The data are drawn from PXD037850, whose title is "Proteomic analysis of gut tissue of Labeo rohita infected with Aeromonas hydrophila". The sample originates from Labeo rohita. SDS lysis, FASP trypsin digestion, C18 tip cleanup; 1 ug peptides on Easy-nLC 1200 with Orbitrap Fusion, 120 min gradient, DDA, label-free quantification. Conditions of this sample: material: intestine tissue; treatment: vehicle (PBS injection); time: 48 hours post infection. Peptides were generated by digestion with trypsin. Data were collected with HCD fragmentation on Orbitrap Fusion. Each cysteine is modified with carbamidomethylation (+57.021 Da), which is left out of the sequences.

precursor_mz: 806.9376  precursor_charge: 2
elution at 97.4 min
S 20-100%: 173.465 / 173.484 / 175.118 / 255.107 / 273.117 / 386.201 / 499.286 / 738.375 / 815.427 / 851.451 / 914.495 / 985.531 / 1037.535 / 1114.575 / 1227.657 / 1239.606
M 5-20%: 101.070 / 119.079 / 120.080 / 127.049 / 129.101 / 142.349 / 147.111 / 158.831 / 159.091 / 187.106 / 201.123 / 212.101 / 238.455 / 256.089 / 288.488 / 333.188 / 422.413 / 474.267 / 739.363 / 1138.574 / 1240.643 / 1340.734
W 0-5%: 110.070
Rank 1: [+43.0058]-TQLIEAVNNIGLER (90%)
Modifications: carbamylation on the N-terminus
Calculated monoisotopic mass: 1611.8580 Da
Mass error: +1.6 ppm
Bonds covered: 8 of 13
Source protein: Collagen alpha-6(VI) chain (H4Q32_017381, A0ABQ8LZM1)
Residues: 1877-1890
Protein's organism: Labeo rohita
Precursor neutral mass: 1611.861 Da
Stretches of unproven order: T1-Q2, N8-I10, G11-E13
Assigned peaks: 101.070 = Imm-Q, 175.118 = y(1), 255.107 = b(2)-H2O, 256.089 = b(2)-NH3, 273.117 = b(2), 386.201 = b(3), 474.267 = y(4), 499.286 = b(4), 815.427 = y(7), 914.495 = y(8), 985.531 = y(9), 1114.575 = y(10), 1227.657 = y(11), 1340.734 = y(12)